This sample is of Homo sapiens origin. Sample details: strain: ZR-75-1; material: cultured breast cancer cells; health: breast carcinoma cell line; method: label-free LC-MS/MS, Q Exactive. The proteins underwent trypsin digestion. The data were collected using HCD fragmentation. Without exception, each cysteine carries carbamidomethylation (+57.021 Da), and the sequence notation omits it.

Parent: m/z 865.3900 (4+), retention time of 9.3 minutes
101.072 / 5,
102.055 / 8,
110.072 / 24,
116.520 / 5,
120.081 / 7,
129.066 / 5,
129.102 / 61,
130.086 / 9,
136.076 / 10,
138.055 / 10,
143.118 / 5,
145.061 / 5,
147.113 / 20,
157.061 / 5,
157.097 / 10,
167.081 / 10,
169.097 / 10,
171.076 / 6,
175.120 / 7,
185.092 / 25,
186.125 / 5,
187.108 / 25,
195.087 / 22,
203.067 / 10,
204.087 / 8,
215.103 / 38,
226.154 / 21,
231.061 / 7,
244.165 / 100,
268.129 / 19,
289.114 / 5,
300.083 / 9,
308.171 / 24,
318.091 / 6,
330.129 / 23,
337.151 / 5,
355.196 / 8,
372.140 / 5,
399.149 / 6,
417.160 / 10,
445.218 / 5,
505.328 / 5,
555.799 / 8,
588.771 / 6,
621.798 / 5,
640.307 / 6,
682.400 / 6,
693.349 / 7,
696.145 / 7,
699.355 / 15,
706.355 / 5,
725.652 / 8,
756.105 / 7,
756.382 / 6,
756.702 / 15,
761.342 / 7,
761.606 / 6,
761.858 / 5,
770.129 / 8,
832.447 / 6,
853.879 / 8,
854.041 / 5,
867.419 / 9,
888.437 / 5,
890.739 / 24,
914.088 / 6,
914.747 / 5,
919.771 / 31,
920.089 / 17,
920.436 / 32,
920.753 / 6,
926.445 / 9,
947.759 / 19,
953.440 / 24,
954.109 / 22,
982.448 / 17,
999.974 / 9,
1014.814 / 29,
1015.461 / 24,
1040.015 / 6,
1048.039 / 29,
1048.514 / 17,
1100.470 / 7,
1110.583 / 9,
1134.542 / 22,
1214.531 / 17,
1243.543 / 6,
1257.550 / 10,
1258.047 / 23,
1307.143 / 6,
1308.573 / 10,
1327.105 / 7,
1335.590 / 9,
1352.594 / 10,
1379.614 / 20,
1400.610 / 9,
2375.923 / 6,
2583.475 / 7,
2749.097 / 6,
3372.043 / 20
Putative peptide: VDDSPSTSGGSSDGDQRESVQQEPEREQVQPK
Assignment confidence: 0.90
Molecular formula: C137H220N44O61
Theoretical neutral mass: 3457.5466 Da
Cleavages seen: 12 of 31
Protein match: Ubiquitin-conjugating enzyme E2 E2 (UBE2E2, Q96LR5)
Taxon: Homo sapiens
Residues the ladder does not order: V1-D2, G9-D13, G14-D15, Q16-E23, P24-Q30
Peak labels: y_2 = 244.165, y_1-H2O = 129.102, b_2 = 215.103, y_25+++ = 919.771, y_17++ = 1048.039, y_28+++ = 1014.814, a_2 = 187.108, y_26+++ = 953.440, y_24+++ = 890.739, b_3 = 330.129, y_2-H2O = 226.154, y_1 = 147.113, y_27+++ = 982.448, b_24-H2O++ = 1214.531, b_4 = 417.160, y_1-NH3 = 130.086, int(DDS-H2O) = 300.083, y_9 = 1110.583, y_3-NH3 = 355.196, Imm-E = 102.055, y_9++ = 555.799, y_24-NH3++ = 1327.105, y_19+++ = 756.382, b_4-H2O = 399.149, int(DDS) = 318.091, int(PEREQ) = 640.307, Imm-Q = 101.072, int(SGGS) = 289.114